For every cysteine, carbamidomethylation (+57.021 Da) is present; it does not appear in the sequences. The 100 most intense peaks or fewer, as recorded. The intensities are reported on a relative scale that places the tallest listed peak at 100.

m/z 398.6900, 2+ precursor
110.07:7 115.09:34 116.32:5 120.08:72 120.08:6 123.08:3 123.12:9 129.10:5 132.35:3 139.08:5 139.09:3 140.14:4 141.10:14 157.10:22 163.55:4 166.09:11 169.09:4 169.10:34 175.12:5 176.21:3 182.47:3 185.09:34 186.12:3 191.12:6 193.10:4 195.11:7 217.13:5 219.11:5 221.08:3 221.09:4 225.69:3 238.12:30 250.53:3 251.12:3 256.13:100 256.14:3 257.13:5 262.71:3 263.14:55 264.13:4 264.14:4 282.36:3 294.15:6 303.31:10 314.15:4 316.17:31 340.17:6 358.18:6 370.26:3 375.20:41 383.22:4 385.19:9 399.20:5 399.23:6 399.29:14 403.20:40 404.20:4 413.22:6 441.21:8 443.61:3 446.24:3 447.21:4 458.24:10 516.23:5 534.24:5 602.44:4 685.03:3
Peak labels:
- y1, 166.09
- y2, 263.14
- b2, 185.09
- b3, 256.13
- b4, 403.20
- b5, 534.24
- b3-H2O, 238.12
- b4-H2O, 385.19
- b5-H2O, 516.23
- a2, 157.10
- a4, 375.20
- internal PA-CO, 141.10
- internal PA, 169.10
- internal AF-CO, 191.12
- internal AF, 219.11
- internal PAF, 316.17
- internal PAFM, 447.21
- immonium F, 120.08
- b3 isotope, 257.13
- y2 isotope, 264.14
- b4 isotope, 404.20
Potential peptides: {"SPAFMPF": "fairly high, 90%"}
Calculated monoisotopic mass: 795.3625 Da
Mass error: +3.6 ppm
Bonds covered: 5 of 6
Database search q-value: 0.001
Protein: Cytochrome P450 2F2 (Cyp2f2, P33267)
Termini: one end was not made by the enzyme
Order taken from the database: S1-P2

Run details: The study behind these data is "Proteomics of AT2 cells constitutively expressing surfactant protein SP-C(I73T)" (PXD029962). Biological source: Mus musculus. Experimental condition: strain: C57BL/6J; material: isolated lung alveolar type 2 cells; genotype: wild type (WT/CreERT). The digest was prepared with trypsin. Spectra from Q Exactive HF, fragmentation method HCD.